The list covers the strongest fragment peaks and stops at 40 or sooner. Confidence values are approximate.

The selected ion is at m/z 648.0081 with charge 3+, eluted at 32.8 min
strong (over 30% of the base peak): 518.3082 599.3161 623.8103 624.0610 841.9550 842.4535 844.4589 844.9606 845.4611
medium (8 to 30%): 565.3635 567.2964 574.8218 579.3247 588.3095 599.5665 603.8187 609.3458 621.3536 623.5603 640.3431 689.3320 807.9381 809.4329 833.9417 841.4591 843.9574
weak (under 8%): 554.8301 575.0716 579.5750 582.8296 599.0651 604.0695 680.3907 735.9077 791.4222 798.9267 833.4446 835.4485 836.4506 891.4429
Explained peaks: y2 = 565.3635, y3 = 680.3907, y4 = 809.4329, y7++ = 735.9077, b4++ = 567.2964, b6++ = 689.3320, y4-H2O = 791.4222, b4-H3PO4++ = 518.3082, b5-H3PO4++ = 582.8296, b6-H3PO4++ = 640.3431
Match: (tmtpro)-S(ph)K(tmtpro)NDEDNK(tmtpro) 99%
Mods: a TMTpro tag on the N-terminus, phosphorylation on S1, a TMTpro tag on K2 and a TMTpro tag on K8 | Elemental formula: C60[13C]21H136N15[15N]6O30P | Precursor mass error: -0.1 ppm | Matched intensity: 22% | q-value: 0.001 | From protein: Uncharacterized protein (PF3D7_0521000, Q8I3Q2) | Protein positions: 292-299

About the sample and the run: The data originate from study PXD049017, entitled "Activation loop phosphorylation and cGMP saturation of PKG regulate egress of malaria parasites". This one is from Plasmodium falciparum 3D7. Recorded for this sample: strain: 3D7; material: schizonts; treatment: compound 2 for 2 h then washout for 15 min; extract: phosphopeptides (SMOAC TiO2 and Fe-NTA), high pH reversed-phase fraction; tmt mix: PKG-GFP control, pkg T695A and pkg T695E lines (rapamycin treated), 3 biological x 2 technical replicates; fraction: 4. The peptides come from proteins digested with trypsin. The fragmentation method was CID, and the measurements were made on Orbitrap Eclipse.